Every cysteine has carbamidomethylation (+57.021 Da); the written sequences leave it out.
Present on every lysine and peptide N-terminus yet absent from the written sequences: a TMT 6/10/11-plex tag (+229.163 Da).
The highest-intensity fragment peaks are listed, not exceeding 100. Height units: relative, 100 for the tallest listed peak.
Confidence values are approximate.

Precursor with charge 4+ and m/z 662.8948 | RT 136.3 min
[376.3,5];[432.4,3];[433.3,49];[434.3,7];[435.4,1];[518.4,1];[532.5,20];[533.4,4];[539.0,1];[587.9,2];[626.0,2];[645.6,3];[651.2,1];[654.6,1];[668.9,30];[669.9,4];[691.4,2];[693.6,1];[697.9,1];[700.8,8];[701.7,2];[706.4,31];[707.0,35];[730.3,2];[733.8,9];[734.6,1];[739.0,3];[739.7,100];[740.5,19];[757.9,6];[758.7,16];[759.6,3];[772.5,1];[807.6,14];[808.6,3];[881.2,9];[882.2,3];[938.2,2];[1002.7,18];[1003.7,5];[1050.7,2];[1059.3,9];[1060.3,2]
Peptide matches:
  NVLSLTNKGEVFNELVGK: 0.99
Modified residues: only the fixed ones; Formula: C111[13C]12H205N26[15N]3O34; Error: -0.6 ppm; Intensity explained: 32%; Bonds covered: 7 of 17; Taxon: Homo sapiens; Observed mass: 2647.550 Da
Fragment ions:
376.3 y1
433.3 y2
434.3 y2 isotope
532.5 y3
533.4 y3 isotope
645.6 y4
757.9 b10^2
807.6 b11^2
881.2 b12^2
1002.7 b14^2
1059.3 b15^2

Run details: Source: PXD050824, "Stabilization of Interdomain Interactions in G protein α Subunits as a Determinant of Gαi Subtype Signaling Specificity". The biological material was derived from Homo sapiens. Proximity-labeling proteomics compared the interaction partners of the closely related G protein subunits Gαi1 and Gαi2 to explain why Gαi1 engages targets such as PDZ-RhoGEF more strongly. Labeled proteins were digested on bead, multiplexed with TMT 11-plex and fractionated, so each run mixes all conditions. Peptides were generated by digestion with trypsin. Instrument: Orbitrap Fusion (fragmentation by CID). The fragment scans are low resolution (about ±0.5 m/z).